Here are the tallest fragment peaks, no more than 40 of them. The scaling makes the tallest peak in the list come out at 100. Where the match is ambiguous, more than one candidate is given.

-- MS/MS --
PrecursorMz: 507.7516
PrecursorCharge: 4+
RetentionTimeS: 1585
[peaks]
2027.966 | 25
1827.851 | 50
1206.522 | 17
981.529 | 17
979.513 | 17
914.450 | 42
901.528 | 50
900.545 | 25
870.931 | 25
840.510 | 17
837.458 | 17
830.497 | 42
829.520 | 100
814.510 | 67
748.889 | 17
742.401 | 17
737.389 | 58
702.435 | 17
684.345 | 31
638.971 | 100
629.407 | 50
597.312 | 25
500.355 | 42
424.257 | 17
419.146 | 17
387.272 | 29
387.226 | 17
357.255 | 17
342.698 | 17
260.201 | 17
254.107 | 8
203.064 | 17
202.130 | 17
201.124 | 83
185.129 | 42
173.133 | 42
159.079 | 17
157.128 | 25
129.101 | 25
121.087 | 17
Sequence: LSSDEIEKM(+15.99)IEDAEKFK
Confidence: 0.90
PTMs: oxidation on M9
Molecular formula: C87H142N20O33S
Bond coverage: 6 of 16
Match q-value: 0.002
Order taken from the database: D4-E5, I6-M9, I10-E11, D12-K17
Interpreted peaks: 737.389 y6; 979.513 y8; 748.889 y12^2; 870.931 y14^2; 1827.851 y15; 914.450 y15^2; 638.971 y16^3; 201.124 b2; 129.101 y1-H2O; 419.146 internal SSDE

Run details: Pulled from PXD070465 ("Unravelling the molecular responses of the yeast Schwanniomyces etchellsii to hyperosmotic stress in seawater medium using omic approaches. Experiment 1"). Sample conditions: organism: Schwanniomyces etchellsii; strain: CECT 11406; material: yeast cells. The peptides come from proteins digested with trypsin. MS/MS acquired on TripleTOF 6600+.